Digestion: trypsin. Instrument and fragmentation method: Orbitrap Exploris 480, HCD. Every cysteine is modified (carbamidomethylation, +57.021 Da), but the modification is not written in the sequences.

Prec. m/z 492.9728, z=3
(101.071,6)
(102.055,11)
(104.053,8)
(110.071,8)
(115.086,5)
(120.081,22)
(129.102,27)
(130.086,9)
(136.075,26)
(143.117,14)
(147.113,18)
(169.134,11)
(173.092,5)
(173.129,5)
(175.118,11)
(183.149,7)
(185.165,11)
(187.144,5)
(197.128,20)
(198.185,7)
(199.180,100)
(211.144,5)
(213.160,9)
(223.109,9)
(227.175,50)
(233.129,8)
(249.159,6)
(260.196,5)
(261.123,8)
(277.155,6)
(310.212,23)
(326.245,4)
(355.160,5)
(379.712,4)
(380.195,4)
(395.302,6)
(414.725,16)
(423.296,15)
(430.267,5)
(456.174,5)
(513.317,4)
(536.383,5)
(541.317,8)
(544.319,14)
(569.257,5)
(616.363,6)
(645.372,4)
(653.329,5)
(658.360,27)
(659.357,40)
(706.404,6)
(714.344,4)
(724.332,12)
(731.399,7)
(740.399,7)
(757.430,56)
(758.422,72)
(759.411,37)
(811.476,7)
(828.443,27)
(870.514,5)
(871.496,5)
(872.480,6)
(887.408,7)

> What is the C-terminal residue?
Lysine, symbol K.

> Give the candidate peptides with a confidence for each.
* LIPVLIPDNEILK	confident

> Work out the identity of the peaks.
147.11 = y1; 260.20 = y2; 187.14 = y3++; 616.36 = y5; 731.40 = y6; 828.44 = y7; 414.73 = y7++; 227.18 = b2; 423.30 = b4; 536.38 = b5; 129.10 = y1-H2O; 130.09 = y1-NH3; 199.18 = a2; 395.30 = a4; 310.21 = internal IPV; 326.25 = internal VLI; 456.17 = internal PDNE; 569.26 = internal PDNEI; 102.06 = immonium E

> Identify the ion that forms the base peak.
The identity of the m/z 199.180 peak is a2: the first 2 residues (LI), charge 1+, minus CO.